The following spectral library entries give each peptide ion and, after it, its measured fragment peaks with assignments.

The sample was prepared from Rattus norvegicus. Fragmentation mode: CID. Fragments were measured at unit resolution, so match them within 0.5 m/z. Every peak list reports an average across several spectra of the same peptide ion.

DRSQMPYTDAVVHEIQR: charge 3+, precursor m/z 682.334
mz[1165.70]=6118 <b10>
mz[1094.63]=4775 <b9>
mz[815.50]=2274 <b14++>
mz[781.57]=10000 <y6>
mz[665.43]=1119 <y5-NH3>
mz[619.47]=4336
mz[583.33]=4358 <b10++>
mz[545.40]=4343 <y4>
mz[490.30]=968 <b8++>
mz[476.33]=3103 <y8++>
mz[425.77]=497
mz[391.27]=2783 <y6++>
mz[385.30]=342
mz[358.20]=791 <b6++>
mz[350.20]=396
mz[341.73]=3362 <y5++>
mz[272.20]=406 <b2>
mz[255.17]=345 <b2-NH3>
mz[249.13]=121
mz[245.20]=260
mz[244.20]=159 <a2>
mz[237.17]=287
mz[233.17]=407
mz[230.13]=103
mz[227.17]=110
mz[217.13]=403
mz[209.17]=131
mz[185.17]=255
mz[175.17]=502 <y1>
Reliability: very high

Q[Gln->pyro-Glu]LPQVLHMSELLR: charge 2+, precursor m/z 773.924
mz[1236.73]=211
mz[1097.67]=1028 <y9>
mz[1062.87]=186
mz[1045.63]=304
mz[998.57]=5374 <y8>
mz[944.53]=198
mz[885.50]=9947 <y7>
mz[868.53]=347 <y7-NH3>
mz[845.47]=272
mz[799.50]=1368 <b7>
mz[748.40]=2613 <y6>
mz[698.33]=167
mz[661.87]=10000 <y11++>
mz[617.40]=1870 <y5>
mz[599.43]=142
mz[561.20]=124
mz[549.33]=3845 <b5>
mz[541.17]=118
mz[530.40]=508 <y4>
mz[521.33]=1424 <a5>
mz[504.33]=130
mz[480.33]=124
mz[474.27]=130
mz[469.27]=192
mz[466.37]=118
mz[463.33]=118
mz[450.23]=2334 <b4>
mz[443.23]=947 <y7++>
mz[438.27]=576
mz[434.23]=118
mz[430.23]=173
mz[424.23]=254
mz[422.27]=248 <a4>
mz[415.27]=180
mz[401.27]=768 <y3>
mz[355.43]=105
mz[350.17]=204
mz[342.23]=111
mz[339.23]=625
mz[329.17]=130
mz[325.20]=1319
mz[322.17]=297 <b3>
mz[316.17]=130
mz[310.23]=149
mz[298.17]=347
mz[297.17]=873
mz[289.27]=118
mz[288.20]=297 <y2>
mz[280.17]=142
mz[271.23]=111
mz[251.17]=111
mz[226.13]=1307
mz[215.13]=130
mz[213.17]=118
mz[202.13]=105
mz[200.13]=105
mz[199.17]=186
mz[186.07]=124
mz[175.13]=458 <y1>
Reliability: very high

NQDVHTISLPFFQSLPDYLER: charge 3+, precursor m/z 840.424
mz[1511.90]=291 <y12>
mz[1267.80]=850 <y10>
mz[1252.83]=1383 <b11>
mz[1120.73]=1489 <y9>
mz[1110.60]=123
mz[1103.67]=794 <y9-NH3>
mz[1077.70]=134
mz[1058.67]=189
mz[1008.63]=2571 <b9>
mz[992.67]=4531 <y8>
mz[990.53]=3301 <b9-H2O>
mz[980.57]=280
mz[974.60]=238 <y8-H2O>
mz[972.60]=553
mz[962.53]=213
mz[895.57]=937 <b8>
mz[877.47]=884 <b8-H2O>
mz[808.53]=1261 <b7>
mz[798.97]=565
mz[792.40]=10000 <y6>
mz[775.40]=226 <y6-NH3>
mz[764.47]=243 <b13++>
mz[756.47]=875 <y12++>
mz[742.40]=149
mz[720.40]=170
mz[702.37]=294
mz[695.43]=772
mz[691.43]=342 <b12-H2O++>
mz[686.37]=203
mz[634.87]=249
mz[633.43]=148
mz[626.87]=285 <b11++>
mz[617.87]=245 <b11-H2O++>
mz[612.90]=175
mz[607.37]=357
mz[594.27]=295 <b5>
mz[589.37]=646
mz[580.33]=1263 <y4>
mz[574.37]=110
mz[566.37]=108
mz[553.33]=566 <b10++>
mz[551.83]=146
mz[545.33]=101
mz[544.33]=342 <b10-H2O++>
mz[534.33]=126
mz[520.33]=869
mz[504.80]=209 <b9++>
mz[495.77]=167
mz[487.77]=157
mz[481.77]=105
mz[458.33]=135
mz[453.30]=148
mz[439.23]=134
mz[427.33]=125
mz[417.30]=141
mz[409.30]=204
mz[396.73]=532 <y6++>
mz[392.23]=413
mz[364.23]=197
mz[363.23]=116
mz[358.23]=116 <b3>
mz[345.17]=234
mz[304.17]=108
mz[276.17]=258
mz[245.17]=451
mz[243.13]=120
mz[217.17]=320
mz[175.13]=177
Reliability: very high

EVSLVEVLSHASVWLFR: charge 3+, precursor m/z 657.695
mz[1314.93]=413 <y11>
mz[1102.70]=3003 <y9>
mz[1015.67]=2291 <y8>
mz[936.57]=236
mz[878.60]=3035 <y7>
mz[872.07]=9878 <y15++>
mz[807.53]=2312 <y6>
mz[772.00]=10000 <y13++>
mz[736.47]=283
mz[722.47]=8047 <y12++>
mz[713.47]=3218 <y12-H2O++>
mz[665.43]=216
mz[639.40]=470 <b6-H2O>
mz[621.40]=1910 <y4>
mz[608.40]=2045 <y10++>
mz[599.40]=342 <y10-H2O++>
mz[566.33]=273
mz[551.83]=1757 <y9++>
mz[548.33]=299
mz[538.33]=172
mz[528.37]=512 <b5>
mz[510.37]=1095 <b5-H2O>
mz[508.33]=1186 <y8++>
mz[482.33]=483 <y12+++>
mz[478.30]=144
mz[441.33]=148
mz[435.30]=635 <y3>
mz[429.27]=1057 <b4>
mz[411.27]=2610 <b4-H2O>
mz[401.27]=166
mz[397.23]=147
mz[393.27]=999
mz[385.23]=125
mz[383.27]=1212
mz[365.27]=759
mz[342.23]=226
mz[338.23]=121
mz[328.23]=450
mz[322.23]=329 <y2>
mz[316.17]=247 <b3>
mz[311.20]=111
mz[305.17]=162
mz[302.70]=181
mz[300.23]=383
mz[298.17]=953 <b3-H2O>
mz[296.13]=134
mz[280.17]=244
mz[272.17]=104
mz[270.17]=110
mz[255.20]=102
mz[229.13]=1094 <b2>
mz[225.07]=190
mz[213.17]=177
mz[211.13]=427 <b2-H2O>
mz[201.13]=2108 <a2>
mz[185.20]=199
mz[183.13]=476
mz[175.13]=219 <y1>
mz[173.17]=231
Reliability: very high

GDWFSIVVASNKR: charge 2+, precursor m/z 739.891
mz[1120.67]=1470 <y10>
mz[1008.57]=6218
mz[1002.03]=1110
mz[973.60]=7125 <y9>
mz[886.47]=3004 <y8>
mz[859.53]=106
mz[836.60]=1461
mz[805.37]=955 <b7>
mz[787.37]=857 <b7-H2O>
mz[779.97]=1861
mz[773.43]=10000 <y7>
mz[730.87]=2106 <prec-H2O++>
mz[706.33]=1224 <b6>
mz[688.37]=1780 <b6-H2O>
mz[678.33]=498 <a6>
mz[674.33]=6637 <y6>
mz[653.80]=4539 <y11++>
mz[593.17]=1004 <b5>
mz[575.37]=4432 <y5>
mz[565.30]=335 <a5>
mz[560.83]=2017 <y10++>
mz[552.30]=220
mz[541.20]=1094
mz[536.33]=131
mz[524.27]=702
mz[517.27]=327
mz[513.23]=212
mz[506.20]=1053 <b4>
mz[504.23]=2049 <y4>
mz[487.23]=1257 <y4-NH3 or y9++>
mz[478.23]=775 <a4>
mz[460.27]=351
mz[443.77]=212 <y8++>
mz[421.23]=327
mz[417.30]=718 <y3>
mz[403.23]=400
mz[400.27]=245 <y3-NH3>
mz[389.13]=163
mz[384.23]=220
mz[361.17]=351
mz[360.20]=245 <b3 13C>
mz[359.17]=2556 <b3>
mz[342.10]=212
mz[341.20]=661 <b3-H2O>
mz[334.20]=531
mz[331.17]=278 <a3>
mz[317.13]=147
mz[306.13]=490
mz[305.17]=163
mz[303.23]=278 <y2>
mz[302.13]=204
mz[300.17]=131
mz[261.17]=204
mz[232.17]=237
mz[226.17]=212
mz[187.17]=759
mz[175.13]=523 <y1>
mz[159.07]=1289 <imm(W)>
Reliability: very high

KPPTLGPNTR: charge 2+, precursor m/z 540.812
mz[952.57]=1931 <y9>
mz[855.47]=10000 <y8>
mz[838.50]=202
mz[837.50]=502 <y8-H2O>
mz[811.53]=202
mz[768.40]=182
mz[758.47]=1754 <y7>
mz[740.47]=138
mz[657.37]=1270 <y6>
mz[544.33]=1685 <y5>
mz[532.27]=451
mz[531.83]=1025 <prec-H2O++>
mz[527.30]=166
mz[523.33]=199
mz[518.80]=103
mz[510.27]=149
mz[492.33]=120
mz[487.30]=432 <y4>
mz[476.80]=9229 <y9++>
mz[470.27]=101
mz[467.77]=440 <y9-H2O++>
mz[454.77]=166
mz[428.27]=1505 <y8++>
mz[419.27]=102
mz[409.23]=213
mz[305.20]=193
mz[296.17]=126
mz[276.17]=118 <y2>
mz[226.17]=596 <b2>
mz[209.13]=181
mz[208.13]=335 <b2-H2O>
mz[199.13]=176
mz[195.13]=116
mz[181.13]=174
mz[175.13]=128 <y1>
mz[165.13]=202
mz[129.10]=261
Reliability: very high